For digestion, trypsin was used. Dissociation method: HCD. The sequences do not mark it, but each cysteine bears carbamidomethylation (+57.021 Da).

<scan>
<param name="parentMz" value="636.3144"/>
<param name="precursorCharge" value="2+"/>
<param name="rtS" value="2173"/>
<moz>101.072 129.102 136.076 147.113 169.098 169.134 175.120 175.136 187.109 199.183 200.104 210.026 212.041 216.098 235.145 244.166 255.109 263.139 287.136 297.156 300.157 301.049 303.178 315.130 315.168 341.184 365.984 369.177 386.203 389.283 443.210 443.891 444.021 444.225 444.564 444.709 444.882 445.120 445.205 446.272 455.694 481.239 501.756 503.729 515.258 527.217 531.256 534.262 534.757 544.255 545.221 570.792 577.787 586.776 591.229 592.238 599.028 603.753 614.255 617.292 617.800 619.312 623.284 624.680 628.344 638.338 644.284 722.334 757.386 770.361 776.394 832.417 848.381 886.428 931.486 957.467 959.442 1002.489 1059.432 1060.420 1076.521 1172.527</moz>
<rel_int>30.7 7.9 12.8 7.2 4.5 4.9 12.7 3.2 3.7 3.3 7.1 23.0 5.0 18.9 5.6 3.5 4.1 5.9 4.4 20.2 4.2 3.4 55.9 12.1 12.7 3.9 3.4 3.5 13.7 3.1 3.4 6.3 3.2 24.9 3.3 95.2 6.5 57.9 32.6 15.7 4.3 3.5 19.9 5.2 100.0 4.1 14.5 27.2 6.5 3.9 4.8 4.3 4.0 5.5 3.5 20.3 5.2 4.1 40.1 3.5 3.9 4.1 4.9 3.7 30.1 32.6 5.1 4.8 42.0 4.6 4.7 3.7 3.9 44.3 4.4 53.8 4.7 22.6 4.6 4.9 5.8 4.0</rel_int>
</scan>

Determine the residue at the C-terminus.
Arginine [R].

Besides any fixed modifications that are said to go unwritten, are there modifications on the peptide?
No, there is none to report.

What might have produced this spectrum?
VSQAEEIPDQR - secure

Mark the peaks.
175.12,y_1
303.18,y_2
515.26,y_4
628.34,y_5
886.43,y_7
957.47,y_8
187.11,b_2
315.17,b_3
386.20,b_4
644.28,b_6
534.26,y_9-H2O++
534.76,y_9-NH3++
169.10,b_2-H2O
297.16,b_3-H2O
369.18,b_4-NH3
287.14,int SQA
101.07,imm(Q)

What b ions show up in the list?
b2, b3, b4 and b6.

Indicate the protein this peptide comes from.
Calmodulin-regulated spectrin-associated protein 1 (Camsap1, D3Z8E6), residues 450 to 460.

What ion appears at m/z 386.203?
The annotation at m/z 386.203 is b_4, which stands for the first 4 residues (VSQA), charge 1+.

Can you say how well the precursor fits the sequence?
With a calculated m/z of 636.3149, the error comes to -0.9 ppm.